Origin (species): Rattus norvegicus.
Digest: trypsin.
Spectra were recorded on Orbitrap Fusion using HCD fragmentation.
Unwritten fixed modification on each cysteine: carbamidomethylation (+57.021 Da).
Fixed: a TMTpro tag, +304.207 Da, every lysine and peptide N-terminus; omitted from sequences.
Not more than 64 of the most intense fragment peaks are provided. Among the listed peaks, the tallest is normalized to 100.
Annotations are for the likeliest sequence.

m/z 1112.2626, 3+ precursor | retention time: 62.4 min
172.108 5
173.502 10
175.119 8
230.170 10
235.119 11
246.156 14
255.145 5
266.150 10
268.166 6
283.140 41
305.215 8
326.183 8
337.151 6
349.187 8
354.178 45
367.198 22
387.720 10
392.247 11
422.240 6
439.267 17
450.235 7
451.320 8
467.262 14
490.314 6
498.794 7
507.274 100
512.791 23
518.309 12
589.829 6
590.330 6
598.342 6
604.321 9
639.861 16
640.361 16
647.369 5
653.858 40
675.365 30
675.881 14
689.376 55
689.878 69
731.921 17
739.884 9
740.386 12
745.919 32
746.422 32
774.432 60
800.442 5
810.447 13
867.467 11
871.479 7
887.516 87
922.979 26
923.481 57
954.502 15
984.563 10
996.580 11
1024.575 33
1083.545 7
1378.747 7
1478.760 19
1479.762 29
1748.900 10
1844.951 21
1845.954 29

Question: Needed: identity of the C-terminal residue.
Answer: R = arginine.

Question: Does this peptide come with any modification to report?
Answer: No modifications to list.

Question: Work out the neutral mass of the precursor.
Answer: In daltons, 3333.766, from (m/z − 1.00728) × 3.

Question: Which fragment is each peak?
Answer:
ion	m/z
y1	175.119
y2	246.156
y7	810.447
y8	867.467
y9	954.502
y10	1083.545
y14	1478.760
y14^2+	739.884
y18	1844.951
y18^2+	922.979
b1	392.247
b2	507.274
b3	604.321
b4	675.365
b5	774.432
b6	887.516
b7	1024.575
b7^2+	512.791
b9^2+	589.829
b10^2+	653.858
b11^2+	689.376
b12^2+	745.919
a4	647.369
a7	996.580
internal HP	235.119
internal PPA	266.150
internal PAV	268.166
internal PGQ	283.140
internal PGQA	354.178
internal PPAT	367.198
internal PGQAL	467.262
internal PAVLH	518.309
tag ion	305.215
b9^2+ iso1	590.330
b11^2+ iso1	689.878
y14^2+ iso1	740.386
b12^2+ iso1	746.422
y14 iso1	1479.762
y18 iso1	1845.954

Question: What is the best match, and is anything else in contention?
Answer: SDPAVLHPGQALPPATPGLQESGPPLQEAR
Confidence in the match: 99%

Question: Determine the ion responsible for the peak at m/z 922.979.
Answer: Peak at m/z 922.979, assigned y18^2+: the last 18 residues (PPATPGLQESGPPLQEAR), charge 2+.